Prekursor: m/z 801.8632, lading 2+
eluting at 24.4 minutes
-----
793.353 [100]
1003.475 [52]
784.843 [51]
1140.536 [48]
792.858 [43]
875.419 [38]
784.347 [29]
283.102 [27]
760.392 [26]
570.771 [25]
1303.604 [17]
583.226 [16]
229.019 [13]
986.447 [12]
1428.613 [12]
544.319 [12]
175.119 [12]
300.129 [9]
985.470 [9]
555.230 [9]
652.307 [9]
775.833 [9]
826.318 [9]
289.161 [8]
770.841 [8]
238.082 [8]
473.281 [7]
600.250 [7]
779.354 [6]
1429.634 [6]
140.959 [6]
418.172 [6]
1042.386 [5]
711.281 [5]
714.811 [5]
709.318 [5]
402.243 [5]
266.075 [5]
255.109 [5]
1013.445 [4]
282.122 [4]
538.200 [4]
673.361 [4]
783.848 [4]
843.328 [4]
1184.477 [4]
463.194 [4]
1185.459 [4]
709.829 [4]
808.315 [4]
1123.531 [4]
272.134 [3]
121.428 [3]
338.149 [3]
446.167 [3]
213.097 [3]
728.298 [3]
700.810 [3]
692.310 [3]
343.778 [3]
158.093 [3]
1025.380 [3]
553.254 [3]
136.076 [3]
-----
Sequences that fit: unidentified
Precursor neutral mass: 1601.712 Da

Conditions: Sample source (organism): Homo sapiens. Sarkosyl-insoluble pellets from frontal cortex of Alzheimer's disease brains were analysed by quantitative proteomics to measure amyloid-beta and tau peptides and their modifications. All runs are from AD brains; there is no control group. Sample details: material: frontal cortex; clinical group: Alzheimer's disease. The enzyme used for digestion was trypsin. Instrument and fragmentation method: Orbitrap Eclipse, HCD.